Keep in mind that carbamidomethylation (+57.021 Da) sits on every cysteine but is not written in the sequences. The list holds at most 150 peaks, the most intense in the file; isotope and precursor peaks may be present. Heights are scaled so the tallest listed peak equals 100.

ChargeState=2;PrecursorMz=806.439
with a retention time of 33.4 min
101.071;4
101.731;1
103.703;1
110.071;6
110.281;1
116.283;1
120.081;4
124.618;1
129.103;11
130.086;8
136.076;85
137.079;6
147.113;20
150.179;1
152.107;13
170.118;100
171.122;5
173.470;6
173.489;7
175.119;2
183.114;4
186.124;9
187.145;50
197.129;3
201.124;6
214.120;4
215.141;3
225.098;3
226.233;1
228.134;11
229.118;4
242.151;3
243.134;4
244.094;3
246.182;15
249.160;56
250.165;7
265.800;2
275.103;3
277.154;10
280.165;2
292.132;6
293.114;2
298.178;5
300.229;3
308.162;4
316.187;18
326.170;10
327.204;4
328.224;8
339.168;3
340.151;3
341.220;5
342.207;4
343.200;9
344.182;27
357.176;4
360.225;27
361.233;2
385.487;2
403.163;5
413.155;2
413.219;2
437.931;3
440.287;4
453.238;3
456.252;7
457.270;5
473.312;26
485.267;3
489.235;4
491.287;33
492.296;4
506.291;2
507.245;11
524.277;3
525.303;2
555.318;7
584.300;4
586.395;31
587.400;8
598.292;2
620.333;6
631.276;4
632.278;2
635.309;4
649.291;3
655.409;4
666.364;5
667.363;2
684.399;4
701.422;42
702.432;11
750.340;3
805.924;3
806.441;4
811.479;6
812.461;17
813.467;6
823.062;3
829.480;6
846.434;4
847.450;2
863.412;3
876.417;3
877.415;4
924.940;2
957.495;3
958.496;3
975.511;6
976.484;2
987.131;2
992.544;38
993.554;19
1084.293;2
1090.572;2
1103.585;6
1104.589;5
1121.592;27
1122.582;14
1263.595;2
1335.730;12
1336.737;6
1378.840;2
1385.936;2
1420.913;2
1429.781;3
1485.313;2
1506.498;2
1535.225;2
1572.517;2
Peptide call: YLK(+86.04)EYQDLLNVK
Conf.: strong
Other contenders: none
Modifications: hydroxyisobutyrylation on K3; Formula: C75H118N16O23; Monoisotopic mass: 1610.8556 Da; Explained intensity: 64%; Bond coverage: 10 of 11; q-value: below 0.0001; Source protein: Neurofilament light polypeptide (Nefl, P08551); Species: Mus musculus
Interpreted peaks: 136.076: Y immonium, 249.160: a2, 701.422: y6, 992.544: y8, 491.287: b3, 586.395: y5, 1121.592: y9, 360.225: y3, 344.182: int K(+86.04)E, 473.312: y4, 147.113: y1, 993.554: y8 iso1, 316.187: int K(+86.04)E-CO, 812.461: y7-NH3, 246.182: y2, 1335.730: y10, 702.432: y6 iso1, 228.134: int LN, 129.103: y1-H2O, 507.245: int K(+86.04)EY, 326.170: int K(+86.04)E-H2O, 277.154: b2, 343.200: y3-NH3, 186.124: int NV-CO, 130.086: y1-NH3, 328.224: int LK(+86.04), 587.400: y5 iso1, 250.165: a2 iso1, 292.132: int YQ, 1103.585: y9-H2O, 1336.737: y10 iso1, 829.480: y7, 620.333: b4, 975.511: y8-NH3, 137.079: Y immonium iso1, 813.467: y7-NH3 iso1, 201.124: int DL-CO, 1104.589: y9-H2O iso1, 341.220: int LLN, 457.270: int LK(+86.04)E, 214.120: int NV, 229.118: int DL, 327.204: int LNV, 357.176: int QDL, 684.399: y6-NH3, 806.441: precursor++, 489.235: int K(+86.04)EY-H2O, 440.287: int LLNV, 101.071: Q immonium, 342.207: y6-H2O++, 635.309: int K(+86.04)EYQ, 244.094: int QD, 300.229: int LK(+86.04)-CO, 275.103: int EY-H2O, 293.114: int EY

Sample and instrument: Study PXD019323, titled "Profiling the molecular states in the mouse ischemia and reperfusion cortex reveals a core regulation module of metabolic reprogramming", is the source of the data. Sample organism: Mus musculus. The enzyme used for digestion was trypsin. The measurements used Q Exactive Plus as the mass spectrometer and HCD for fragmentation.